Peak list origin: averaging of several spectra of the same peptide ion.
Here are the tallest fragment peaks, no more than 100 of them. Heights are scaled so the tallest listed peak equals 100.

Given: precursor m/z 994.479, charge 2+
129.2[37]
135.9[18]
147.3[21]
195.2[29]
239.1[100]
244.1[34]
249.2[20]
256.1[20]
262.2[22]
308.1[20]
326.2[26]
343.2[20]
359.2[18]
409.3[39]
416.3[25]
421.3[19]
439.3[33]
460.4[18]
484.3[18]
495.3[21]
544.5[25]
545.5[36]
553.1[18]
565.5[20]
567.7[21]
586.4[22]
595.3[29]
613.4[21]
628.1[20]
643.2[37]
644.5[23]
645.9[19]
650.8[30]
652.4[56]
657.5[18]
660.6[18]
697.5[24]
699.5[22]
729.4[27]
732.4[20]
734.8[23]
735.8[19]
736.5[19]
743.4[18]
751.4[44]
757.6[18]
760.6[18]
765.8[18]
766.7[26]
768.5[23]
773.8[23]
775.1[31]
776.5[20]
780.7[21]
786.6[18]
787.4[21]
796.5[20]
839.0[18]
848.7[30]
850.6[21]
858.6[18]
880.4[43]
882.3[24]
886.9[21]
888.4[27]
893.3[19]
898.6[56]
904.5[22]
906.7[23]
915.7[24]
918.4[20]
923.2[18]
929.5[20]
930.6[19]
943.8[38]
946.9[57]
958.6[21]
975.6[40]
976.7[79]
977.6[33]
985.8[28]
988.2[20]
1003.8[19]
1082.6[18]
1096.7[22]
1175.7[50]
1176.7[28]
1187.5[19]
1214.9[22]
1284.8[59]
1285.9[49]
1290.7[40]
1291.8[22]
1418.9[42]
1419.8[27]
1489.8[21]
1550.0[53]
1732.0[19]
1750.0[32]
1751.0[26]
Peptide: THSLMQDSLSQSEQIQR, 0.99
Modified residues: none | Chemical formula: C80H134N26O31S | Calculated monoisotopic mass: 1986.9429 Da | Bond coverage: 11 of 16 | Order not shown by the fragments: T1-H2, S8-L9, S12-E13, I15-R17
Assignments:
  416.3 y(3)
  544.5 y(4)
  760.6 y(6)
  888.4 y(7)
  975.6 y(8)
  1175.7 y(10)
  1290.7 y(11)
  645.9 y(11)++
  1418.9 y(12)
  1550.0 y(13)
  1750.0 y(15)
  239.1 b(2)
  326.2 b(3)
  439.3 b(4)
  743.4 y(6)-NH3
  958.6 y(8)-NH3
  1732.0 y(15)-H2O
  308.1 b(3)-H2O
  421.3 b(4)-H2O
  796.5 b(7)-NH3
  1082.6 b(10)-H2O
  985.8 prec-H2O++
  1176.7 y(10) M+1
  1291.8 y(11) M+1
  1419.8 y(12) M+1
  1751.0 y(15) M+1

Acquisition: Taxonomy: Zea mays. For these spectra the fragmentation method was HCD. Expect fragment mass errors of up to 0.5 m/z.